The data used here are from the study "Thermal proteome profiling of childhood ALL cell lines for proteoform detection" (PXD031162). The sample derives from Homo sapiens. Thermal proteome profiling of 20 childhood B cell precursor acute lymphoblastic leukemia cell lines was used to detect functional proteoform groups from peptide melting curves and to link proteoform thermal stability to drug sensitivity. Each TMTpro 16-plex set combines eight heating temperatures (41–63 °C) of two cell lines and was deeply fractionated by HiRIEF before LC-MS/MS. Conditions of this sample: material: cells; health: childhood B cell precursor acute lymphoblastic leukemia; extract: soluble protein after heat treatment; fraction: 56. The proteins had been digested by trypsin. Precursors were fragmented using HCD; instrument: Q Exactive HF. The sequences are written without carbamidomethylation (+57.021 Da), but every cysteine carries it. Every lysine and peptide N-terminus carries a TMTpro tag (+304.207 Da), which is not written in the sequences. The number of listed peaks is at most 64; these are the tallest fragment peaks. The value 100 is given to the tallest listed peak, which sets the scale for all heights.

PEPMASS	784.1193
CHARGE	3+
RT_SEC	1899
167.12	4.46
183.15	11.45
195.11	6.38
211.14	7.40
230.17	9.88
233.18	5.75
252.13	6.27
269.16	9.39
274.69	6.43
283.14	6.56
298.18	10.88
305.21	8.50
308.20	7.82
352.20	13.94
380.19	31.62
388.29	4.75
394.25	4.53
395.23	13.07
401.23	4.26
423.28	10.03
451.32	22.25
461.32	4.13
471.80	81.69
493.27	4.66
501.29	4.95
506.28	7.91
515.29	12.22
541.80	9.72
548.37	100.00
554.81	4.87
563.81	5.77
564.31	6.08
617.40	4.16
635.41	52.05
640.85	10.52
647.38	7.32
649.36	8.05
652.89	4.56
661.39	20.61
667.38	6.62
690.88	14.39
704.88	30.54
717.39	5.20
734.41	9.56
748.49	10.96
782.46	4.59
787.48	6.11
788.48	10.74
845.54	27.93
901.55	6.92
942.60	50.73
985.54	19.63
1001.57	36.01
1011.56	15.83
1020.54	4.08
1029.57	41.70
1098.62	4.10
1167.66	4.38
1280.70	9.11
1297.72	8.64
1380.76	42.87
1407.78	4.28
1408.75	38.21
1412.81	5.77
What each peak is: 451.32 is y1 | 548.37 is y2 | 274.69 is y2^2 | 635.41 is y3 | 748.49 is y4 | 845.54 is y5 | 423.28 is y5^2 | 942.60 is y6 | 471.80 is y6^2 | 661.39 is y10^2 | 461.32 is b1 | 647.38 is b3 | 734.41 is b4 | 1029.57 is b7 | 515.29 is b7^2 | 563.81 is b8^2 | 1280.70 is b10 | 640.85 is b10^2 | 1408.75 is b11 | 704.88 is b11^2 | 617.40 is y3-18 | 652.89 is y10-17^2 | 717.39 is b4-17 | 1011.56 is b7-18 | 506.28 is b7-18^2 | 554.81 is b8-18^2 | 1001.57 is a7 | 1380.76 is a11 | 167.12 is int PP-28 | 183.15 is int PI-28 | 195.11 is int PP | 211.14 is int PI | 252.13 is int PPG | 283.14 is int PGQ | 298.18 is int PIS | 308.20 is int PPI | 380.19 is int PPGQ | 395.23 is int PPIS | 305.21 is tag ion | 564.31 is b8^2 13C
Leading candidate: RGESPPTPPGQPPISPK
Estimated probability: 99%
PTMs: only the fixed ones
Elemental formula: C93[13C]14H174N24[15N]4O30
Mass error: +2.5 ppm
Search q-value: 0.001
From protein: Phosphatidylinositol 3,4,5-trisphosphate 5-phosphatase 1 (INPP5D, Q92835)
Residues: 957-973
Protein's organism: Homo sapiens
Residues the ladder does not order: G2-E3, P5-T7, P9-G10